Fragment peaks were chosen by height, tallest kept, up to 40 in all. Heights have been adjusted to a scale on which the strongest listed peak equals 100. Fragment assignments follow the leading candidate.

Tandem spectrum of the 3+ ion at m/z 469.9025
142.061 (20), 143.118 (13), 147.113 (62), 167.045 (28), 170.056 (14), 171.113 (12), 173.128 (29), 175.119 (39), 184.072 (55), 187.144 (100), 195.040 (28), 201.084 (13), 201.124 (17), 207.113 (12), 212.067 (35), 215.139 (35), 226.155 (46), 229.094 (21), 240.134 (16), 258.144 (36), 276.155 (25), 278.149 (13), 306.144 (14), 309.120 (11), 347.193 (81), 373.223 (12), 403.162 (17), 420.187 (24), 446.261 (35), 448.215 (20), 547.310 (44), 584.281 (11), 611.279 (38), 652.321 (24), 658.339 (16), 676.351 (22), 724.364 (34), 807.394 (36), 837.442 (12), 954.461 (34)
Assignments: 147.113 is y1 | 276.155 is y2 | 347.193 is y3 | 446.261 is y4 | 547.310 is y5 | 676.351 is y6 | 807.394 is y7 | 954.461 is y8 | 229.094 is b2 | 258.144 is y2-H2O | 658.339 is y6-H2O | 212.067 is b2-NH3 | 309.120 is b3-NH3 | 584.281 is b5-NH3 | 143.118 is int. VA-CO | 171.113 is int. VA | 173.128 is int. TV-CO | 201.124 is int. TV | 226.155 is int. PK | 373.223 is int. PKF
Possible peptides:
* NNPKFMETVAEK - firm
Modifications: none
Chemical formula: C61H98N16O20S
Matched intensity: 52%
Backbone bonds with an ion: 9 of 11
Protein match: Clusterin (CLU, Q29482)
Observed mass: 1406.686 Da

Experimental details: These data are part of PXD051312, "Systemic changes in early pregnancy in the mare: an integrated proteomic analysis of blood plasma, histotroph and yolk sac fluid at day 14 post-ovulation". Species of origin: Equus caballus. Protease for the digest: trypsin. Acquired with HCD fragmentation.